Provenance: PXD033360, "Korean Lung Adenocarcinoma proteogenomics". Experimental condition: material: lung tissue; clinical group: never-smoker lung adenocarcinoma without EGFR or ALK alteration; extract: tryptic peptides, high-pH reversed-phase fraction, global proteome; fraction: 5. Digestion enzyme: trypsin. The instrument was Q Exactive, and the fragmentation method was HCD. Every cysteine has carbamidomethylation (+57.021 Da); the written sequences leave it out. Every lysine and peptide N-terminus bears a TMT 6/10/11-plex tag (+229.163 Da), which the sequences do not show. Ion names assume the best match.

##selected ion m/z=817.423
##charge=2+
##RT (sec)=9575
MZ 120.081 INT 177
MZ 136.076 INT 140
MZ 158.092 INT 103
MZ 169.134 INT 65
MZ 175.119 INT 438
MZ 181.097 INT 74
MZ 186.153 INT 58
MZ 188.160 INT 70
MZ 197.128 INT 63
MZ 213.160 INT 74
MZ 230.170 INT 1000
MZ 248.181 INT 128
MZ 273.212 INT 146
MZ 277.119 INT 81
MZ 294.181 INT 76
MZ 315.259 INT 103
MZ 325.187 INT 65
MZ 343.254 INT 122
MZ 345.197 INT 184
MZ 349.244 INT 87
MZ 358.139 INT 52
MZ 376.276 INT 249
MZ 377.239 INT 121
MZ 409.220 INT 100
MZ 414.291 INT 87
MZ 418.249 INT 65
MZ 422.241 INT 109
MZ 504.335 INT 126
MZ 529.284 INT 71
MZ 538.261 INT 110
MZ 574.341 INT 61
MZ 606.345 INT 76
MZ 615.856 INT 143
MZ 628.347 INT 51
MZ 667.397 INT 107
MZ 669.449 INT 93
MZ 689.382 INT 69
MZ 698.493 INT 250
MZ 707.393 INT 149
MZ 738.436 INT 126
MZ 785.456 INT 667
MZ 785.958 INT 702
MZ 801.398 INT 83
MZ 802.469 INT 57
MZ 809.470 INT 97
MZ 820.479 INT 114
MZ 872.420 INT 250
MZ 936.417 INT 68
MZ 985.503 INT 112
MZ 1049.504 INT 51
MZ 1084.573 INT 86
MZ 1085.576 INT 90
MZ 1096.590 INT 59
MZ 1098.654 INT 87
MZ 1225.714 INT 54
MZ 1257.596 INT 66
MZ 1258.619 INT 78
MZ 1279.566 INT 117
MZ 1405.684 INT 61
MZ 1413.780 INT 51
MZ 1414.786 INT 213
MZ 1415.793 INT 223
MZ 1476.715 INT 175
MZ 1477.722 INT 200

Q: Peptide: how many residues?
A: 12 residues.

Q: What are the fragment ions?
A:
imm F	120.08
imm Y	136.08
y1-NH3+	158.09
y1+	175.12
cleaved tag	230.17
a1+	349.24
b1+	377.24
y3+	409.22
y4+	538.26
b4+	606.35
b5-H2O+	689.38
b5+	707.39
b6-H2O+	802.47
b6+	820.48
b8+	1096.59

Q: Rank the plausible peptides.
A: FTGATIFEEYAR, probability 99%

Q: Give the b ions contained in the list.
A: b1, b4, b5, b6 and b8.

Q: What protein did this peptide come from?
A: ER degradation-enhancing alpha-mannosidase-like protein 3 (EDEM3, Q9BZQ6), residues 242 to 253.